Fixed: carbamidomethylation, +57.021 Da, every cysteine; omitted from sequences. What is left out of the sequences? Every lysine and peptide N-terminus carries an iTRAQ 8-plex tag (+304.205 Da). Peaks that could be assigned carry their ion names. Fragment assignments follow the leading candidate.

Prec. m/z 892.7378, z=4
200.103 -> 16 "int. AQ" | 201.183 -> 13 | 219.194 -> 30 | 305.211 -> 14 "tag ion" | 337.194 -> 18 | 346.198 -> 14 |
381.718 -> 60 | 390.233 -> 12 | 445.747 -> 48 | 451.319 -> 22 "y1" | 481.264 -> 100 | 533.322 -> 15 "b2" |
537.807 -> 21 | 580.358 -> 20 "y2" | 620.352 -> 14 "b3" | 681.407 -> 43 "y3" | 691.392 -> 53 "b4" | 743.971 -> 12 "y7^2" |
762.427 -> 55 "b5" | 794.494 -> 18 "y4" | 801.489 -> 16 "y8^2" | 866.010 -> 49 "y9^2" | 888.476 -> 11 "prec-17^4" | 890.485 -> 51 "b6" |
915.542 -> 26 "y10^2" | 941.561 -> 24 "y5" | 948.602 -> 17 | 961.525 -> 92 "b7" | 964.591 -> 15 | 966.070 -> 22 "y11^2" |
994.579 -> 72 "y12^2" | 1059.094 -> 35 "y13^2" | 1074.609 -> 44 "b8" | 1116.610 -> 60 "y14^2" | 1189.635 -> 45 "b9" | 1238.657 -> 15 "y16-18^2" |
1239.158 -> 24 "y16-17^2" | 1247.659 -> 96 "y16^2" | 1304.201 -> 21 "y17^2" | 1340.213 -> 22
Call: DLSAAQAIDFDEGTVEDLKFLTEK (firm, 99%)
Precursor mass error: +2.7 ppm | Backbone bonds with an ion: 21 of 23 | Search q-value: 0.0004 | Organism: Phaeodactylum tricornutum | Measured neutral mass: 3566.922 Da

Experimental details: The sample was taken from Phaeodactylum tricornutum. Sample details: material: cells. Protease for the digest: trypsin. The data come from LTQ Orbitrap Velos.